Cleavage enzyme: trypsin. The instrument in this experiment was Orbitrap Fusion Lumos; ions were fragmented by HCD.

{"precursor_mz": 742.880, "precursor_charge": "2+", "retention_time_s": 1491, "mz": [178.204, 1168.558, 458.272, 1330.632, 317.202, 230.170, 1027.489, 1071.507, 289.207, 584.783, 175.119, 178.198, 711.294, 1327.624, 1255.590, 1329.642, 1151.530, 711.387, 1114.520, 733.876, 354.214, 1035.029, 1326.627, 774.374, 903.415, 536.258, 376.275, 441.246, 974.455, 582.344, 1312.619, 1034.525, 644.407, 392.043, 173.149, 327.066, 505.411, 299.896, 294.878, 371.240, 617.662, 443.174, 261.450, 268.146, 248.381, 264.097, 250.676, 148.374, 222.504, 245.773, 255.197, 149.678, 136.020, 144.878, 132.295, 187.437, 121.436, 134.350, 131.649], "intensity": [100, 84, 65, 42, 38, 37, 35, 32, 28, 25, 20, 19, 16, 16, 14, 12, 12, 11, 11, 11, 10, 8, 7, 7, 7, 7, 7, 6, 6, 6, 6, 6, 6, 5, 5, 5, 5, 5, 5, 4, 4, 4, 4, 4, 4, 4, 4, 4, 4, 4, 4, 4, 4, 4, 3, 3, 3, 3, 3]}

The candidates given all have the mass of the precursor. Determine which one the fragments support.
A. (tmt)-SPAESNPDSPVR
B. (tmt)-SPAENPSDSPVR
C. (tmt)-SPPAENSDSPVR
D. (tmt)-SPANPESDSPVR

Option C.

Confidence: very strong, 99%
Ions assigned:
1168.558 → y11
458.272 → y4
317.202 → b1
230.170 → tag ion
1027.489 → b8
1071.507 → y10
289.207 → a1
584.783 → y11^2
175.119 → y1
1151.530 → y11-NH3
711.387 → b5
1114.520 → b9
733.876 → p-H2O^2
354.214 → y3-NH3
774.374 → y7
903.415 → y8
536.258 → y10^2
441.246 → y4-NH3
974.455 → y9
582.344 → b4
371.240 → y3